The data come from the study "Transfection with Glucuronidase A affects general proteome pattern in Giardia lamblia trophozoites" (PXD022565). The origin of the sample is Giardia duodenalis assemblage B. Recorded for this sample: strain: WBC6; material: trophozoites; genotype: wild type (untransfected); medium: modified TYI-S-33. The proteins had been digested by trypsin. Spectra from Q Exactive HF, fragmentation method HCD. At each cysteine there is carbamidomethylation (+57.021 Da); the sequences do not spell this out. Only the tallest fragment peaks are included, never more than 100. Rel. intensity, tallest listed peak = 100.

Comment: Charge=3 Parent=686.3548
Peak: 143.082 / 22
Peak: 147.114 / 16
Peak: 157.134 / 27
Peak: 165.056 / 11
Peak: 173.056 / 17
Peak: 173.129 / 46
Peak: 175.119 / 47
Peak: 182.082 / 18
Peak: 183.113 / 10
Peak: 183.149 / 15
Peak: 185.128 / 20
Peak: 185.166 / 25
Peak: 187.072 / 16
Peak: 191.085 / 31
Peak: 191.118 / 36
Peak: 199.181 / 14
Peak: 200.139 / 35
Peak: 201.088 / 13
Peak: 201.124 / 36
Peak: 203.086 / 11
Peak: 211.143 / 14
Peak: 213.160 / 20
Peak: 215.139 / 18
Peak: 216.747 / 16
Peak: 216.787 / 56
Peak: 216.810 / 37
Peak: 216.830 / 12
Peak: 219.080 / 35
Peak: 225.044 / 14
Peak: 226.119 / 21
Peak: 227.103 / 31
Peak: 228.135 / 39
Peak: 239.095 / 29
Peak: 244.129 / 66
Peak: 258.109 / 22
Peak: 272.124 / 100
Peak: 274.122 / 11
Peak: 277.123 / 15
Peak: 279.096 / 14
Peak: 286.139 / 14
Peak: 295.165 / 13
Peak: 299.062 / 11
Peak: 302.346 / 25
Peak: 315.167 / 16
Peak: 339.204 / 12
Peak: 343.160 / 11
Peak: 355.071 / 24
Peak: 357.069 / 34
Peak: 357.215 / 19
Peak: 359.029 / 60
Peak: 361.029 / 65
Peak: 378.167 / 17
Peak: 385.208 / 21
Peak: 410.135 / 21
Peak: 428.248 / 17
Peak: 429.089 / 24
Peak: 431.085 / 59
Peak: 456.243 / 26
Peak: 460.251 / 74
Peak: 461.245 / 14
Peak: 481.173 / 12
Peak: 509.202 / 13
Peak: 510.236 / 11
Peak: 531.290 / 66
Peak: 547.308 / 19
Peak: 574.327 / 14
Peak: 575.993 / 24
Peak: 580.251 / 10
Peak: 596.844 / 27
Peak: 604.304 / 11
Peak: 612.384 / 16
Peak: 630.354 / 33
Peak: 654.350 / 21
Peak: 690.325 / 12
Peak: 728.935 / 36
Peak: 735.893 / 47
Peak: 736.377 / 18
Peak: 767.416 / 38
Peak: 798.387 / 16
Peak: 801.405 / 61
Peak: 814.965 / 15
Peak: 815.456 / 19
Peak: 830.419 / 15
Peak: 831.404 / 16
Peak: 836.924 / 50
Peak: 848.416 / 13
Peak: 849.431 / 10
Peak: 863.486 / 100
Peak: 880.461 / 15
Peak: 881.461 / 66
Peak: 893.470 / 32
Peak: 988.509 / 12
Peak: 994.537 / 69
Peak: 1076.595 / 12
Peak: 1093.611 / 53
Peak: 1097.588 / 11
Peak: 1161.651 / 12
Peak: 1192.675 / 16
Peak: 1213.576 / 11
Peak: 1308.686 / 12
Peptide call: N[Deamidated]GVLAMYDVVLNHVAPTSR (near certain, 98%)
Chemical formula: C90H145N25O28S; Monoisotopic mass: 2056.0412 Da; Precursor error: +0.7 ppm; Explained intensity: 40%; Backbone bonds with an ion: 15 of 18; Residues whose order the peaks leave open: N1-G2, P16-S18
Peak annotations:
173.056  b2
175.119  y1
244.129  a3
272.124  b3
286.139  int. PTS
357.215  a4
378.167  int. YDV
385.208  b4
410.135  int. MYD
428.248  a5
456.243  b5
460.251  y4
481.173  int. AMYD
509.202  int. MYDV
531.290  y5
547.308  y10++
596.844  y11++
630.354  y6
654.350  y12++
735.893  y13++
767.416  y7
801.405  y14++
836.924  y15++
881.461  y8
893.470  y16++
994.537  y9
1076.595  y10-NH3
1093.611  y10
1192.675  y11